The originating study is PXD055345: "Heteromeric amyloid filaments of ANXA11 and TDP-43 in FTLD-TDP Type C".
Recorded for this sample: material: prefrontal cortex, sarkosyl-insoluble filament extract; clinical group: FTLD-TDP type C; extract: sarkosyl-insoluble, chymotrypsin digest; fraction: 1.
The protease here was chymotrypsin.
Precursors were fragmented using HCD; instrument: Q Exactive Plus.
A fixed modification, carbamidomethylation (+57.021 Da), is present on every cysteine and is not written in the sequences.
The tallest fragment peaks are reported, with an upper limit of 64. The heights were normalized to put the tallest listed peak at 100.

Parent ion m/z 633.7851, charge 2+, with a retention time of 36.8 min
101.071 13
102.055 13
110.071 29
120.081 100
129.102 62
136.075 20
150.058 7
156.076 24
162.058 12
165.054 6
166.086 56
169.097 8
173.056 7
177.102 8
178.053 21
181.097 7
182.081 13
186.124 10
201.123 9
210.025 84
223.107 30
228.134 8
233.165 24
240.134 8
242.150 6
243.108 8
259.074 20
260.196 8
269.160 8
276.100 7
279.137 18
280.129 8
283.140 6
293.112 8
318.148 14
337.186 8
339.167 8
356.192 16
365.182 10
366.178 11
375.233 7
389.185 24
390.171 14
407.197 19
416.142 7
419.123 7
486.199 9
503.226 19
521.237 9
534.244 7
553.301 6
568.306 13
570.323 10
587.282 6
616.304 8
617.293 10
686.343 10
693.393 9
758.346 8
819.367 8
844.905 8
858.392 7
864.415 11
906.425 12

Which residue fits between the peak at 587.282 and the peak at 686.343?
Difference 99.061, in line with valine (V) (residue mass 99.068).

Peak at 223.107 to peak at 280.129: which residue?
Observed difference: 57.022. Matching residue: glycine (G). Residue mass: 57.021.

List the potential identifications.
GKDATNVGDEGGF 0.99

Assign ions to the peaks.
166.086 = y1, 223.107 = y2, 280.129 = y3, 186.124 = b2, 587.282 = b6, 686.343 = b7, 858.392 = b9, 169.097 = b2-NH3, 283.140 = b3-H2O, 102.055 = imm E, 120.081 = imm F